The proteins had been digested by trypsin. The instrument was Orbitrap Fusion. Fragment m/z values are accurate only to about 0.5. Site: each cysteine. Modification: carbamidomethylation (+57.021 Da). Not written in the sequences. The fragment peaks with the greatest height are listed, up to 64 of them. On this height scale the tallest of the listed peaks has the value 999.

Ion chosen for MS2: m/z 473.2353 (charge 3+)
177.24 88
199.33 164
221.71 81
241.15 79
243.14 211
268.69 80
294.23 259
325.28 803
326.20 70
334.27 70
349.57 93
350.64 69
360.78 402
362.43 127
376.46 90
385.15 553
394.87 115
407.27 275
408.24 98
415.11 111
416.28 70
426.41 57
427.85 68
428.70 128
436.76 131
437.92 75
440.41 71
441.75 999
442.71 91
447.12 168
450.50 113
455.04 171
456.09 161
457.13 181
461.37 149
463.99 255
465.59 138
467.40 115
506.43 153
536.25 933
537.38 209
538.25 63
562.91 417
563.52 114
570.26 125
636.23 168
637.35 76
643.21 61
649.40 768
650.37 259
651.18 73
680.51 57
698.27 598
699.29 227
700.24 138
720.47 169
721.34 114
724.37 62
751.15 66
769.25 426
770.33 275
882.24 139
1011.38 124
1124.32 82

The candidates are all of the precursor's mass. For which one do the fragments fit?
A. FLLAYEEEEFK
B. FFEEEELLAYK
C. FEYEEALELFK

Candidate C. Count the b and y ions that match: 3 for A, 1 for B and 15 for C.

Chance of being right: 99%
Peak annotations: y4++ (268.69), y2 (294.23), y5++ (325.28), b5++ (349.57), y6++ (360.78), b6++ (385.15), y3 (407.27), y3 M+1 (408.24), b7++ (441.75), p-H2O+++ (467.40), b8++ (506.43), y4 (536.25), y4 M+1 (537.38), b9++ (562.91), b10++ or y10++ (636.23), y5 (649.40), y5 M+1 (650.37), b5 (698.27), b5 M+1 (699.29), y6 (720.47), b6 (769.25), b6 M+1 (770.33), b7 (882.24), b8 (1011.38)